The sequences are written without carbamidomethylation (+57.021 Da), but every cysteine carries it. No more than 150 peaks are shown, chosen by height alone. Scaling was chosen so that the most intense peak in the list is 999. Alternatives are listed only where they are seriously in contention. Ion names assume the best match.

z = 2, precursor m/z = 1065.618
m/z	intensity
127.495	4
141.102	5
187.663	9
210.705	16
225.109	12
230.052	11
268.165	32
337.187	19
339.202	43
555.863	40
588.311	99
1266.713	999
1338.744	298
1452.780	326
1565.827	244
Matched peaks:
internal-PAV	268.165
internal-PAVA	339.202
y5	588.311
y12	1266.713
y14	1452.780
Peptide: LLPAVAIDAPAVLAQVPSTQR
Reliability: uncertain
Neutral mass: 2129.221 Da

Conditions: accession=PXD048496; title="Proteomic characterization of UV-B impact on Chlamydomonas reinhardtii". Taxonomy: Chlamydomonas reinhardtii. Experimental condition: material: cells, membrane-enriched pellet; treatment: UV-B; time: 16 h; medium: High Salt Medium. The enzyme used for digestion was trypsin. Instrument | Q Exactive HF.